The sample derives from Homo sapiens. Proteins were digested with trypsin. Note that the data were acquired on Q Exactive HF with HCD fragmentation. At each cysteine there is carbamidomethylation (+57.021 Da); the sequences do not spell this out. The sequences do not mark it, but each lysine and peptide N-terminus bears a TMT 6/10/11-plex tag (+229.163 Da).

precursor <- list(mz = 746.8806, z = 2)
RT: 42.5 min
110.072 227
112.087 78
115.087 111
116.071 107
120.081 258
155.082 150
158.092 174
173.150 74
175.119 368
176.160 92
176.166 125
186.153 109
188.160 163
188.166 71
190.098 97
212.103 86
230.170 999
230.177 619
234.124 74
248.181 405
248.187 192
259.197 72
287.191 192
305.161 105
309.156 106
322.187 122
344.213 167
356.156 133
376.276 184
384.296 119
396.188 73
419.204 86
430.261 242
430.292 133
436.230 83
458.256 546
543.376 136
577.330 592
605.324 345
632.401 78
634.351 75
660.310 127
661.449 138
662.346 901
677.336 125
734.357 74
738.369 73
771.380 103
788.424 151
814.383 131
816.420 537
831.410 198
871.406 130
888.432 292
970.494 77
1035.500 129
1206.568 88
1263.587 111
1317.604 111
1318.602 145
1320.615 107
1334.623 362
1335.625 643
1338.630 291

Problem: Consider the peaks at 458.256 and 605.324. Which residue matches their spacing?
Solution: Gap: 147.068 | Match: phenylalanine (F) | Residue mass: 147.068

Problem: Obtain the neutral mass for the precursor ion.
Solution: The calculation (m/z − 1.00728) × 2 returns 1491.747 Da.

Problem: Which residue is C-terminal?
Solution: Arginine, written R.

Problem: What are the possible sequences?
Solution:
#1 GGNFGPGPGSNFR | 0.99

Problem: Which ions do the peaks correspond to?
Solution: {"whole tag": 230.170, "b5": 662.346, "a4": 577.330, "b3": 458.256, "b7": 816.420, "y1": 175.119, "b4": 605.324, "y9": 888.432, "imm. F": 120.081, "a3": 430.261, "y8": 831.410, "b1": 287.191, "y1-NH3": 158.092, "b2": 344.213, "a7": 788.424, "internal GP": 155.082, "internal PGSN": 356.156, "y8-NH3": 814.383, "y9-NH3": 871.406, "y10": 1035.500, "y6-NH3": 660.310, "y6": 677.336, "y2": 322.187, "internal GPGP": 309.156, "y2-NH3": 305.161, "y12": 1206.568, "y3-NH3": 419.204, "internal GPG": 212.103, "y3": 436.230, "imm. R-NH3": 112.087, "b9": 970.494, "a5": 634.351, "y7": 734.357, "prec-NH3^2+": 738.369, "internal PGPGS": 396.188, "a1": 259.197}

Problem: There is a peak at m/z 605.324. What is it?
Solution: At m/z 605.324: b4, corresponding to the first 4 residues (GGNF), charge 1+.